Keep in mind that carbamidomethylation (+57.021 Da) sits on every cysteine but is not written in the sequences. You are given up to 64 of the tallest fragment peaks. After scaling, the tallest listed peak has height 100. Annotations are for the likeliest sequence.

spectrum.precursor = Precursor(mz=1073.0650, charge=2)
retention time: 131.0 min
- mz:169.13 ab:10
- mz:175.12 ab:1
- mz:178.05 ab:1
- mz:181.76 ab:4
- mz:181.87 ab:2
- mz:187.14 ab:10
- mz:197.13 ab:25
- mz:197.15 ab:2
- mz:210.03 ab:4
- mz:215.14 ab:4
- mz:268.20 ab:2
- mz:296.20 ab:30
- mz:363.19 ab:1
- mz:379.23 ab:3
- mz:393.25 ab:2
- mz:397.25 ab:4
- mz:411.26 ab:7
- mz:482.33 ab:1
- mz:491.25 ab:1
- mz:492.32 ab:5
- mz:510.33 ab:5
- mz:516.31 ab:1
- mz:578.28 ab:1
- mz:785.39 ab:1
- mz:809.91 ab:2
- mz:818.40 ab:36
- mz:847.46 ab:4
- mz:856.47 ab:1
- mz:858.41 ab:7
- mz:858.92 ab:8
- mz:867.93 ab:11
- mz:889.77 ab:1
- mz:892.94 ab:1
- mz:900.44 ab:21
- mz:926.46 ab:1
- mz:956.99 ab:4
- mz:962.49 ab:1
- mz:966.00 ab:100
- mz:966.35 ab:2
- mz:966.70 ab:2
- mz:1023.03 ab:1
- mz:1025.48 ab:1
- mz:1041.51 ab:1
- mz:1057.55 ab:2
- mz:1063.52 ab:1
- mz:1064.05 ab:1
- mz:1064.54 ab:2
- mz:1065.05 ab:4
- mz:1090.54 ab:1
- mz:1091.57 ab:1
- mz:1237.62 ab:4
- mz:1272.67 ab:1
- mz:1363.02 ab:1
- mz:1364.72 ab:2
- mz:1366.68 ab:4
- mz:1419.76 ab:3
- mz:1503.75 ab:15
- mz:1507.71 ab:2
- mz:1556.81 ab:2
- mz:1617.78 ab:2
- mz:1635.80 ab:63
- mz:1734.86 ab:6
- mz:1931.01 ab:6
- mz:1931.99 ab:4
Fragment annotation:
y3	363.19
y5	491.25
y6	578.28
y8	847.46
y9	962.49
y10	1090.54
y11	1237.62
y12	1366.68
y15	1635.80
y15^2	818.40
y16	1734.86
y16^2	867.93
y18	1931.01
y18^2	966.00
b2	215.14
b4	411.26
b5	510.33
y15-H2O	1617.78
y18-H2O^2	956.99
b2-H2O	197.13
b4-H2O	393.25
b5-H2O	492.32
a2	187.14
a5	482.33
p-H2O^2	1064.05
p-NH3^2	1064.54
PVV internal	296.20
VVPT internal	397.25
p-NH3^2 isotope	1065.05
Ranked matches:
#1 TIPVVPTAEFQDRISGASEK | near certain, 99%
Theoretical neutral mass: 2144.1113 Da; Share of listed intensity explained: 75%; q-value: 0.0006; Protein: Glutamate dehydrogenase 1, mitochondrial (Glud1, P26443); Precursor neutral mass: 2144.115 Da; Peptide ends: one end was not made by the enzyme

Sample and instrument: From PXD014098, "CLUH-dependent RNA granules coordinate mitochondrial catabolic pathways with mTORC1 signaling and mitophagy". Sample species: Mus musculus. The sample: material: primary hepatocytes; genotype: liver-specific Cluh knockout. Digestion was done with trypsin. Recorded with HCD fragmentation (instrument: Q Exactive).